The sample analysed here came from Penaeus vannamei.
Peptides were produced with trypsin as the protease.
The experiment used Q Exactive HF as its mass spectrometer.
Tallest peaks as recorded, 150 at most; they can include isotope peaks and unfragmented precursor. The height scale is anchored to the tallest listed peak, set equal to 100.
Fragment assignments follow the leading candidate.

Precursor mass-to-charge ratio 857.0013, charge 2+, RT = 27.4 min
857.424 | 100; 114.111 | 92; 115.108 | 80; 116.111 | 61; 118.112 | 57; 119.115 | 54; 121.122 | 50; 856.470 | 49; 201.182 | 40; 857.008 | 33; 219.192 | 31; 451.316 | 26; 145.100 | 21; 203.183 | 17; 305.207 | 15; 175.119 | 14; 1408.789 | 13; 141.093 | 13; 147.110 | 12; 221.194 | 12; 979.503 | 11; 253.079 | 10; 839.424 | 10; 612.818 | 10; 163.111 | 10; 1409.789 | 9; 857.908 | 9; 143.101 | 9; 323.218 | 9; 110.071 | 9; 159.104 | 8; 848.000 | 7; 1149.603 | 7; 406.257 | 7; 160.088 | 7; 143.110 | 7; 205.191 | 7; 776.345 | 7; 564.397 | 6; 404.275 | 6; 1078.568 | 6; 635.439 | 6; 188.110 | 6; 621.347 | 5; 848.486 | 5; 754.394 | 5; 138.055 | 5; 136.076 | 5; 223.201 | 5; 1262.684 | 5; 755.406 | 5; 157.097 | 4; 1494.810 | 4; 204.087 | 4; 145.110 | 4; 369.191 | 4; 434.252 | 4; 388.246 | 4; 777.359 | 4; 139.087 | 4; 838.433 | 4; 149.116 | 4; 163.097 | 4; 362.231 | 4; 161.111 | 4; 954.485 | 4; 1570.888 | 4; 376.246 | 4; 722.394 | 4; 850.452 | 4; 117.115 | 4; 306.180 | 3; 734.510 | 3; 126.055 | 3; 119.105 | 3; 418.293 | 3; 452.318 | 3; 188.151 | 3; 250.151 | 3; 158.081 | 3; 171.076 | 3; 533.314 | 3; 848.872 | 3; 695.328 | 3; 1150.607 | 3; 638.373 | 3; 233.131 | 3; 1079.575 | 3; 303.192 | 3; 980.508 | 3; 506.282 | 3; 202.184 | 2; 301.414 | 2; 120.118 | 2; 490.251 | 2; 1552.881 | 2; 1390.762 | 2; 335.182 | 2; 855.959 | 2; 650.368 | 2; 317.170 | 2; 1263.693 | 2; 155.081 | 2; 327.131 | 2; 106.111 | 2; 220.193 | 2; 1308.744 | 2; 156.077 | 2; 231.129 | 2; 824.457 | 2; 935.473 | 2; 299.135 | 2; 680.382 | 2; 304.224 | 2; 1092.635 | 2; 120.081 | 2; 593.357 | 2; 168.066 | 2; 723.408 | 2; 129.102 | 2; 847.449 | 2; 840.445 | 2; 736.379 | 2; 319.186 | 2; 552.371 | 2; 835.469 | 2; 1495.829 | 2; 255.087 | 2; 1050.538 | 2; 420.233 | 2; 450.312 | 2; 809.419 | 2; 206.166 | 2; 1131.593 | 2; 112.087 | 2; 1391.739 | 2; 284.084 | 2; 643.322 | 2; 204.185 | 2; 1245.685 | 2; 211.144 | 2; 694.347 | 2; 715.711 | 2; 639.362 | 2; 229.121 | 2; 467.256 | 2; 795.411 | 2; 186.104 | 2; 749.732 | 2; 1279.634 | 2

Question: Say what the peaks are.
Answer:
- reporter ion, 114.111
- reporter ion, 115.108
- reporter ion, 116.111
- reporter ion, 118.112
- reporter ion, 119.115
- reporter ion, 121.122
- y1, 451.316
- b6, 979.503
- precursor-H2O^2+, 848.000
- b8, 1149.603
- b1, 406.257
- y2, 564.397
- b7, 1078.568
- y3, 635.439
- b3, 621.347
- precursor-NH3^2+, 848.486
- b9, 1262.684
- b4, 722.394
- b5, 850.452
- reporter ion, 117.115
- y4, 734.510
- reporter ion, 119.105
- y1 iso1, 452.318
- b8 iso1, 1150.607
- b7 iso1, 1079.575
- b6 iso1, 980.508
- reporter ion, 120.118
- b9 iso1, 1263.693
- y7, 1092.635
- a3, 593.357
- b8-H2O, 1131.593

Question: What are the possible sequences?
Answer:
  (+304.21)-TTNTQEVALK(+304.21) 0.99

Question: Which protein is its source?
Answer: Putative basement membrane-specific heparan sulfate proteoglycan core protein isoform X11 (C7M84_005268, A0A3R7SUV3), residues 171 to 180.

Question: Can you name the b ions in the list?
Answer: b1, b3, b4, b5, b6, b7, b8 and b9.

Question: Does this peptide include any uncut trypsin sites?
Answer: No, none.